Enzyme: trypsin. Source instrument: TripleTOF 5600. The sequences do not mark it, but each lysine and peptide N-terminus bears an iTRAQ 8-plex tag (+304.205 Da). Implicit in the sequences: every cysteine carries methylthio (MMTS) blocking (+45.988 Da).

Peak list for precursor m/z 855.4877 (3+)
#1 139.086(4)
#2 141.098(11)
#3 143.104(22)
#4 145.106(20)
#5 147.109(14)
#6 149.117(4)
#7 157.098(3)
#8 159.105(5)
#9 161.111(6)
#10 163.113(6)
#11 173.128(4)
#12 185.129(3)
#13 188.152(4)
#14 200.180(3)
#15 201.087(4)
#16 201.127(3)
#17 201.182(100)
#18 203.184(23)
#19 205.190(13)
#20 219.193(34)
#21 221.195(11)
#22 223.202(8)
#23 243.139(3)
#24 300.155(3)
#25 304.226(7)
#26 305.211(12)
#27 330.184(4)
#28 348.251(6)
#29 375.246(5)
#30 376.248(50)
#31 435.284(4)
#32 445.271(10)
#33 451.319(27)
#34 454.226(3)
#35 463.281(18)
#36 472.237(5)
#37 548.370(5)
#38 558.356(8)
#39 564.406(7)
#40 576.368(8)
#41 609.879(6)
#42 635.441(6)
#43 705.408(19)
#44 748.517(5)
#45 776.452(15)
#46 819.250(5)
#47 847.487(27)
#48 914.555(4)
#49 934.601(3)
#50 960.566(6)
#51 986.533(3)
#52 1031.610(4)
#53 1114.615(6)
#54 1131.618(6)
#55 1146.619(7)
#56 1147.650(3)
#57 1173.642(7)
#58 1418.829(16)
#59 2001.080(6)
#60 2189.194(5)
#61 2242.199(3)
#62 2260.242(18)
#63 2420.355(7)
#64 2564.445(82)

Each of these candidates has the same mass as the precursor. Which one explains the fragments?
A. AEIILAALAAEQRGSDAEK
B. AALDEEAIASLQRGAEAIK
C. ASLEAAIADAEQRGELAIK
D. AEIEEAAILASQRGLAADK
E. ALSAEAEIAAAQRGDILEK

C, sequence ASLEAAIADAEQRGELAIK. How many b and y ions does each candidate match? 3 for A, 6 for B, 18 for C, 4 for D and 6 for E.

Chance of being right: 0.99
Interpreted peaks: internal IAD at 300.155 | cleaved tag at 305.211 | a1 at 348.251 | b1 at 376.248 | a2 at 435.284 | b2-H2O at 445.271 | y1 at 451.319 | b2 at 463.281 | a3 at 548.370 | b3-H2O at 558.356 | y2 at 564.406 | b3 at 576.368 | y8++ at 609.879 | y3 at 635.441 | b4 at 705.408 | y4 at 748.517 | b5 at 776.452 | b6 at 847.487 | y6 at 934.601 | b7 at 960.566 | y16-NH3++ at 986.533 | b8 at 1031.610 | b9 at 1146.619 | y10 at 1418.829 | b17 at 2001.080 | y18 at 2189.194 | precursor at 2564.445